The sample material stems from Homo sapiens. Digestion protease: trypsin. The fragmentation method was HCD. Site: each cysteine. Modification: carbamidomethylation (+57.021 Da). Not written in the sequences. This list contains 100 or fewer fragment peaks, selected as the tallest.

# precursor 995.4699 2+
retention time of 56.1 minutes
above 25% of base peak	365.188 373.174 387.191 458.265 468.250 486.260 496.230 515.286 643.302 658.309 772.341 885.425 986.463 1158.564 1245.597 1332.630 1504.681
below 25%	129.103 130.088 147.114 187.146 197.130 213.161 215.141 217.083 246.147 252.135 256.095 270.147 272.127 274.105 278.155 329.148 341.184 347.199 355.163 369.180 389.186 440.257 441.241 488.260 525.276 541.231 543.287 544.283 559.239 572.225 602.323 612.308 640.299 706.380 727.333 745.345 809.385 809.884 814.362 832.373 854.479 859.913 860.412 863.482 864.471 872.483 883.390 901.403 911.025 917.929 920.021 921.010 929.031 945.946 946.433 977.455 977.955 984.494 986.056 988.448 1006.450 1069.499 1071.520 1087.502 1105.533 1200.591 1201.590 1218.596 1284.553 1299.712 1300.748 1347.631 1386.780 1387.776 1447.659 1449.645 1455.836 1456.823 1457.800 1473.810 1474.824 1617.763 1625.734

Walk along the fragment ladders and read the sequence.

The precursor at m/z 995.4699 with charge 2+ has a neutral mass of 1988.925 Da.

y series, reading in from the C-terminus, initial value water plus a proton (19.018):
y1 147.114: +128.096 = K
y2 278.155: +131.041 = M
y3 365.188: +87.033 = S
y4 496.230: +131.042 = M
y5 643.302: +147.072 = F
y6 772.341: +129.039 = E
y7 885.425: +113.084 = L/I
y8 984.494: +99.069 = V
y9 1071.520: +87.026 = S
y10 1158.564: +87.044 = S
y11 1245.597: +87.033 = S
y12 1332.630: +87.033 = S
y13 1447.659: +115.029 = D
y14 1504.681: +57.022 = G
y15 1617.763: +113.082 = L/I
Difference between MH+ and the last y ion: 372.17 = a mass that would fit W + W

b ladder (N-terminus first), start = proton (1.007):
b(n) 272.127: +271.120 = possibly D + R (order not shown)
b(n) 373.174: +101.047 = T
b(n) 486.260: +113.086 = L/I
b(n) 543.287: +57.027 = G
b(n) 658.309: +115.022 = D
b(n) 745.345: +87.036 = S
b(n) 832.373: +87.028 = S
b(n) 1006.450: +174.077 = a mass that would fit S + S
b(n) 1218.596: +212.146 = possibly L/I + V (order not shown)
b(n) 1347.631: +129.035 = E
b(n) 1625.734: +278.103 = possibly D + Y, or F + M (order not shown)
The last b ion falls 346.19 short of MH+ minus water, which corresponds to a stretch that the mass alone does not identify

That gives <271.120>TLGDSSSSVLEFMSMK; these steps do not settle the rest. I and L are not distinguished.

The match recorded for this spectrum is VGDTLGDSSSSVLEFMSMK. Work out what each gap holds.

Gap 271.120 -> VGD (271.117)
Whole peptide: calculated 1988.907 Da, measured 1988.925.

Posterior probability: 99%
Assigned peaks: {"y1+": 147.11, "y2+": 278.16, "y3+": 365.19, "y4+": 496.23, "y5+": 643.30, "y6+": 772.34, "y7+": 885.43, "y8+": 984.49, "y9+": 1071.52, "y10+": 1158.56, "y11+": 1245.60, "y12+": 1332.63, "y13+": 1447.66, "y14+": 1504.68, "y15+": 1617.76, "y15++": 809.39, "y16++": 859.91, "y18++": 945.95, "b3+": 272.13, "b4+": 373.17, "b5+": 486.26, "b6+": 543.29, "b7+": 658.31, "b8+": 745.35, "b9+": 832.37, "b11+": 1006.45, "b13+": 1218.60, "b14+": 1347.63, "b16+": 1625.73, "y1-NH3+": 130.09, "b4-H2O+": 355.16, "b5-H2O+": 468.25, "b6-H2O+": 525.28, "b7-H2O+": 640.30, "b8-H2O+": 727.33, "b9-H2O+": 814.36, "b10-H2O+": 901.40, "b12-H2O+": 1087.50, "b13-H2O+": 1200.59, "a2+": 129.10, "a5+": 458.27, "a6+": 515.29, "precursor-H2O++": 986.46, "int(TL-CO)": 187.15, "int(TL-H2O)": 197.13, "int(VL)": 213.16, "int(TL)": 215.14, "int(DT)": 217.08, "int(GDT-H2O)": 256.10, "int(GDT)": 274.11, "int(GDTL)": 387.19, "y15++ isotope": 809.88, "y16++ isotope": 860.41, "b13-H2O+ isotope": 1201.59}